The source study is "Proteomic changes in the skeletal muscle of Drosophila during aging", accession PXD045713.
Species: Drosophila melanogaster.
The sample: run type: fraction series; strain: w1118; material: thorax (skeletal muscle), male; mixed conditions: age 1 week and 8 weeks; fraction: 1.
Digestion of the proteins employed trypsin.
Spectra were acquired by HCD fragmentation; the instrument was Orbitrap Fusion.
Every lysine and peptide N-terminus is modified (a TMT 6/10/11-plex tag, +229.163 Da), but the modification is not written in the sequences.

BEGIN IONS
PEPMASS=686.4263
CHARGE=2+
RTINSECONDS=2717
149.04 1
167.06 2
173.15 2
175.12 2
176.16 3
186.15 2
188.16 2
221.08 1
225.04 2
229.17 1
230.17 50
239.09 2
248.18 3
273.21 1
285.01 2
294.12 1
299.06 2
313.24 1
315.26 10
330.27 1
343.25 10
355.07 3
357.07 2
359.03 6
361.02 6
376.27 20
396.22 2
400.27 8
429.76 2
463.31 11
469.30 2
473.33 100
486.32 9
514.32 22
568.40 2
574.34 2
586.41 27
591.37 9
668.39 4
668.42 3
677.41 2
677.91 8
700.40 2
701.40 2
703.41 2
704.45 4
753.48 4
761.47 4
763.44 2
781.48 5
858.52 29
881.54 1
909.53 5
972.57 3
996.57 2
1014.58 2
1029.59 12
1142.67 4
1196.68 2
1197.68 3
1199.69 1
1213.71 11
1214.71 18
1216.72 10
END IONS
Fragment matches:
  376.27 y1 +K
  463.31 y2 +S
  591.37 y3 +Q
  704.45 y4 +L
  761.47 y5 +G
  858.52 y6 +P
  429.76 y6++
  972.57 y7 +N
  1029.59 y8 +G
  343.25 b1 +I
  400.27 b2 +G
  514.32 b3 +N
  668.39 b5 +PG
  781.48 b6 +L
  909.53 b7 +Q
  996.57 b8 +S
  574.34 y3-NH3
  315.26 a1
  486.32 a3
  753.48 a6
  881.54 a7
  677.41 prec-H2O++
  677.91 prec-NH3++
  396.22 int(PGLQ)
  230.17 tag ion
Possible identities:
- IGNPGLQSK | 0.90
Molecular formula: C55[13C]8H108N14[15N]2O17; Calculated mass: 1370.8287 Da; Precursor mass error: +6.8 ppm; Matched intensity: 49%; Bonds covered: 8 of 8; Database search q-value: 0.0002; Protein's organism: Drosophila melanogaster